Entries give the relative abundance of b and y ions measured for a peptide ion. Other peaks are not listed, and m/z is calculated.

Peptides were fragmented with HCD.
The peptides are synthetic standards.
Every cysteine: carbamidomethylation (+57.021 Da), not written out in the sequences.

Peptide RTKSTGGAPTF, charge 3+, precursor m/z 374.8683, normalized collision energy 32
> 166.086: 1.00 [y1+]
> 237.145: 0.02 [b4++]
> 258.156: 0.07 [b2+]
> 267.134: 0.04 [y2+]
> 344.690: 0.04 [b7++]
> 380.209: 0.18 [b8++]
> 386.251: 0.10 [b3+]
> 428.735: 0.09 [b9++]
> 473.283: 0.05 [b4+]
> 574.331: 0.02 [b5+]
> 631.352: 0.04 [b6+]
> 650.314: 0.02 [y7+]
> 688.374: 0.14 [b7+]
> 759.411: 0.37 [b8+]

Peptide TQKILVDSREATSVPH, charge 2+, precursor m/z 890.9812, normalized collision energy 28
> 156.077: 0.09 [y1+]
> 230.114: 0.07 [b2+]
> 253.130: 1.00 [y2+]
> 352.198: 0.03 [y3+]
> 358.208: 0.03 [b3+]
> 439.230: 0.02 [y4+]
> 471.293: 0.07 [b4+]
> 540.278: 0.02 [y5+]
> 584.377: 0.04 [b5+]
> 671.870: 0.01 [b12++]
> 683.445: 0.03 [b6+]
> 715.386: 0.04 [b13++]
> 764.920: 0.07 [b14++]
> 776.428: 0.04 [y14++]
> 798.472: 0.03 [b7+]
> 813.446: 0.05 [b15++]
> 983.490: 0.05 [y9+]
> 1098.517: 0.05 [y10+]
> 1170.648: 0.01 [b10+]
> 1197.586: 0.04 [y11+]
> 1241.685: 0.01 [b11+]
> 1310.670: 0.07 [y12+]
> 1342.733: 0.01 [b12+]
> 1423.754: 0.03 [y13+]
> 1429.765: 0.02 [b13+]
> 1528.833: 0.41 [b14+]

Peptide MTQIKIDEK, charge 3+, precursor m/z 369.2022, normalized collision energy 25
> 147.113: 0.29 [y1+]
> 233.095: 0.05 [b2+]
> 276.155: 0.43 [y2+]
> 316.684: 0.02 [y5++]
> 358.212: 0.02 [b6++]
> 361.154: 0.03 [b3+]
> 373.226: 0.34 [y6++]
> 391.182: 0.15 [y3+]
> 415.726: 0.03 [b7++]
> 437.256: 0.15 [y7++]
> 480.247: 0.03 [b8++]
> 487.779: 1.00 [y8++]
> 504.266: 0.21 [y4+]
> 632.361: 0.22 [y5+]
> 745.445: 0.34 [y6+]
> 830.444: 0.02 [b7+]

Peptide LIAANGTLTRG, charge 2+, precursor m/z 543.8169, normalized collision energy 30
> 227.175: 0.37 [b2+]
> 232.140: 0.01 [y2+]
> 298.213: 0.18 [b3+]
> 333.188: 0.03 [y3+]
> 359.696: 0.01 [y7++]
> 369.250: 0.03 [b4+]
> 395.214: 0.01 [y8++]
> 446.272: 0.06 [y4+]
> 487.275: 0.03 [y10++]
> 547.320: 0.06 [y5+]
> 604.341: 0.18 [y6+]
> 718.384: 0.28 [y7+]
> 789.421: 0.28 [y8+]
> 860.458: 1.00 [y9+]
> 973.543: 0.03 [y10+]

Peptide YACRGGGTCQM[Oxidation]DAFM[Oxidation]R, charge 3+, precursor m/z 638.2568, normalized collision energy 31
> 175.119: 0.20 [y1+]
> 235.108: 0.29 [b2+]
> 322.154: 0.20 [y2+]
> 333.145: 0.01 [b6++]
> 395.138: 0.05 [b3+]
> 401.665: 0.10 [y6++]
> 412.179: 0.10 [b8++]
> 465.694: 0.08 [y7++]
> 469.223: 0.45 [y3+]
> 492.195: 0.14 [b9++]
> 540.260: 0.60 [y4+]
> 545.709: 0.15 [y8++]
> 551.240: 0.16 [b4+]
> 556.224: 0.20 [b10++]
> 608.261: 0.07 [b5+]
> 629.742: 0.08 [b11++]
> 655.287: 1.00 [y5+]
> 665.282: 0.18 [b6+]
> 681.765: 0.01 [y12++]
> 687.255: 0.07 [b12++]
> 722.304: 0.26 [b7+]
> 759.816: 0.02 [y13++]
> 802.322: 0.53 [y6+]
> 823.352: 0.74 [b8+]
> 839.831: 0.30 [y14++]
> 875.350: 0.22 [y15++]
> 930.381: 0.27 [y7+]
> 983.382: 0.38 [b9+]
> 1090.411: 0.05 [y8+]
> 1111.441: 0.22 [b10+]

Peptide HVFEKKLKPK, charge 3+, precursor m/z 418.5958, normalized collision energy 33
> 147.113: 0.31 [y1+]
> 237.135: 0.95 [b2+]
> 244.166: 1.00 [y2+]
> 371.271: 0.10 [y6++]
> 372.261: 0.18 [y3+]
> 384.203: 0.34 [b3+]
> 385.221: 0.14 [b6++]
> 485.345: 0.24 [y4+]
> 505.811: 0.13 [b8++]
> 509.326: 0.19 [y8++]
> 513.246: 0.28 [b4+]
> 613.440: 0.26 [y5+]
> 741.535: 0.16 [y6+]

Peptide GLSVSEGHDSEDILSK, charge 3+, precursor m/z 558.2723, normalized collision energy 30
> 147.113: 0.31 [y1+]
> 171.113: 0.60 [b2+]
> 234.145: 0.44 [y2+]
> 258.145: 0.20 [b3+]
> 347.229: 0.20 [y3+]
> 460.313: 0.13 [y4+]
> 522.254: 0.14 [y9++]
> 550.765: 0.23 [y10++]
> 575.340: 0.05 [y5+]
> 615.286: 0.21 [y11++]
> 658.802: 1.00 [y12++]
> 708.336: 0.38 [y13++]
> 751.852: 0.86 [y14++]
> 791.415: 0.14 [y7+]
> 906.441: 0.19 [y8+]
> 1043.500: 0.09 [y9+]
> 1213.497: 0.10 [b12+]
> 1316.596: 0.09 [y12+]
> 1326.581: 0.07 [b13+]